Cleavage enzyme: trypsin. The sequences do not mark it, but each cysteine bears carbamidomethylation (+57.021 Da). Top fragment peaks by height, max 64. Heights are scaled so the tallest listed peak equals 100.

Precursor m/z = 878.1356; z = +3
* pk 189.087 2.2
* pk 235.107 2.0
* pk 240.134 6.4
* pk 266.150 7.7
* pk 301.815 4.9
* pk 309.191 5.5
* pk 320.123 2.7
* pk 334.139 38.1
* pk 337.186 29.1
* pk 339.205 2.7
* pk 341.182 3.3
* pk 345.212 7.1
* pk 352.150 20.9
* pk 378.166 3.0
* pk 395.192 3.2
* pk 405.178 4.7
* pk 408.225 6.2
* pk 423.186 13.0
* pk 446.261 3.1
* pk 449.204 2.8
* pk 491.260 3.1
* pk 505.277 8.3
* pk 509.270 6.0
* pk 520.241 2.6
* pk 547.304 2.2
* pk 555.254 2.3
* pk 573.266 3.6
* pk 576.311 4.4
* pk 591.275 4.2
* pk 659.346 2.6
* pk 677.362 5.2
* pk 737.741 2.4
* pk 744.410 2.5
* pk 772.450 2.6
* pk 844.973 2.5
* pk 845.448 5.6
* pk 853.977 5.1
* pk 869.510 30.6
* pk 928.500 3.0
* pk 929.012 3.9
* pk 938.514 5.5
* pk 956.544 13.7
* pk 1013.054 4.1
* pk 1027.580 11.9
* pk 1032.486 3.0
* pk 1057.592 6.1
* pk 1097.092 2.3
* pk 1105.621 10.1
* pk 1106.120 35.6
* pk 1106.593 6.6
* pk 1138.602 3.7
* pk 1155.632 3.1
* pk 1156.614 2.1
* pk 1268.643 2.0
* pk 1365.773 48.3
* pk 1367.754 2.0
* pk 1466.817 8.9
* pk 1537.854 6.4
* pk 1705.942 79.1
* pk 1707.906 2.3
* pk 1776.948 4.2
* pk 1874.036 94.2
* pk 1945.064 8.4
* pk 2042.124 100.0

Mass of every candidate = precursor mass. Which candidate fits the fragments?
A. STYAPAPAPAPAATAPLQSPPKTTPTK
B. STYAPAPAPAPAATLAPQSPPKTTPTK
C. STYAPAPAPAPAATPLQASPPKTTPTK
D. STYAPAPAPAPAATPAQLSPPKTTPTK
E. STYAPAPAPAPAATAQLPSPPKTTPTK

The answer is C. Matched b and y ion counts: 19 for A, 19 for B, 21 for C, 19 for D and 19 for E.

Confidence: 99%
Assignments:
b2: 189.087
int(YA): 235.107
int(APA): 240.134
int(PAP): 266.150
b3-H2O: 334.139
int(APAP): 337.186
int(PLQ): 339.205
int(PAAT): 341.182
y3: 345.212
b3: 352.150
a4: 395.192
b4-H2O: 405.178
int(PAPAA): 408.225
b4: 423.186
y4: 446.261
int(PAPAPA): 505.277
int(PAPAAT): 509.270
b5: 520.241
y5: 547.304
b6-H2O: 573.266
b6: 591.275
y7: 772.450
y17-NH3 2+: 844.973
y8: 869.510
y19-NH3 2+: 929.012
y9: 956.544
y21-NH3 2+: 1013.054
y10: 1027.580
y23-NH3 2+: 1097.092
y23 2+: 1105.621
y11-NH3: 1138.602
y11: 1155.632
y13: 1365.773
y14: 1466.817
y15: 1537.854
y17: 1705.942
y19: 1874.036
y20: 1945.064
y21: 2042.124